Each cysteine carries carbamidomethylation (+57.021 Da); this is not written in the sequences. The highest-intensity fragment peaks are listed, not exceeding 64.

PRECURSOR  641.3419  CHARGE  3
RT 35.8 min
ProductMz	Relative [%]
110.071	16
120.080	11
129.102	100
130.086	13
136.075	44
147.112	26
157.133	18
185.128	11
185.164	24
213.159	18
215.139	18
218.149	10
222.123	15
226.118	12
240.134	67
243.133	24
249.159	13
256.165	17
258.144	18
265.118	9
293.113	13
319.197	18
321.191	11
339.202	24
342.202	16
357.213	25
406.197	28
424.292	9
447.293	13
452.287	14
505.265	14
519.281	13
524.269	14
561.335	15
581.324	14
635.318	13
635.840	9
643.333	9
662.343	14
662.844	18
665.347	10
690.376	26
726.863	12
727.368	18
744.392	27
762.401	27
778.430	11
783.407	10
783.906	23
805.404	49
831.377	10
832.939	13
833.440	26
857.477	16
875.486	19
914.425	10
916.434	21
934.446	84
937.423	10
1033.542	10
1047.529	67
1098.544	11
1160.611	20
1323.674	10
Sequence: EKVIEYLLEDENKTAK
Probability correct: 99%
Modifications: none | Calculated monoisotopic mass: 1921.0044 Da | Mass error: -0.3 ppm | Intensity explained: 78% | Backbone bonds with an ion: 14 of 15 | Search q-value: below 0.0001
Assignments:
mz,ion
129.102,y1-H2O
130.086,y1-NH3
136.075,immonium Y
147.112,y1
185.164,int VI-CO
213.159,int VI
215.139,int IE-CO
218.149,y2
240.134,b2-H2O
243.133,int IE
258.144,b2
265.118,int EY-CO
293.113,int EY
319.197,y3
339.202,b3-H2O
342.202,int VIE
357.213,b3
406.197,int IEY
447.293,y4
452.287,b4-H2O
505.265,int VIEY
519.281,int IEYL
524.269,y9^2
561.335,y5
581.324,b5-H2O
662.343,y11^2
662.844,y11^2 13C
690.376,y6
726.863,y12^2
727.368,y12^2 13C
744.392,b6-H2O
762.401,b6
783.407,y13^2
805.404,y7
832.939,y14^2
857.477,b7-H2O
875.486,b7
916.434,y8-H2O
934.446,y8
1047.529,y9
1160.611,y10
1323.674,y11

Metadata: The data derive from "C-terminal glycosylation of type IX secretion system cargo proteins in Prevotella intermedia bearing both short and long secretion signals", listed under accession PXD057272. The sample is from Prevotella intermedia ATCC 25611 = DSM 20706. Sample details: strain: ATCC 25611; medium: brain-heart infusion and tryptic soy broth with hemin, vitamin K and cysteine; time: 24 h growth. enzyme=trypsin. Note that the instrument was Orbitrap Fusion Lumos.